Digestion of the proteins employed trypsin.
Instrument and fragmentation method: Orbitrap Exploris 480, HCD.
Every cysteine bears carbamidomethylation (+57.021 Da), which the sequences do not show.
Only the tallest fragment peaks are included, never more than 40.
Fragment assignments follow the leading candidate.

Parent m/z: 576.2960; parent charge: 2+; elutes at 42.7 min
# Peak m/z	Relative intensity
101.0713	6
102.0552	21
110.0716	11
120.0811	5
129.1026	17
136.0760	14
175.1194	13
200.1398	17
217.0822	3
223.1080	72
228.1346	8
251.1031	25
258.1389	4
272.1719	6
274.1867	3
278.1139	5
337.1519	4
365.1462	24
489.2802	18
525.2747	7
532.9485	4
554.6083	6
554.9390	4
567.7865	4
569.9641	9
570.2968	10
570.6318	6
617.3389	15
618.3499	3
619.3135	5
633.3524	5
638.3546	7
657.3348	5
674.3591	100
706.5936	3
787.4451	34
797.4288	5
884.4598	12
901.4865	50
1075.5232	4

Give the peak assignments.
674.3591 [y(6)], 223.1080 [a(2)], 901.4865 [y(8)], 787.4451 [y(7)], 251.1031 [b(2)], 365.1462 [b(3)], 489.2802 [y(4)], 200.1398 [internal NL-CO], 617.3389 [y(5)], 136.0760 [imm(Y)], 175.1194 [y(1)], 884.4598 [y(8)-NH3], 228.1346 [internal NL], 101.0713 [imm(Q)], 657.3348 [y(6)-NH3], 278.1139 [internal YN], 567.7865 [parent-NH3 2+], 337.1519 [a(3)], 274.1867 [y(2)]

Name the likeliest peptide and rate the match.
SYNLGQSQVR
Conf.: 99%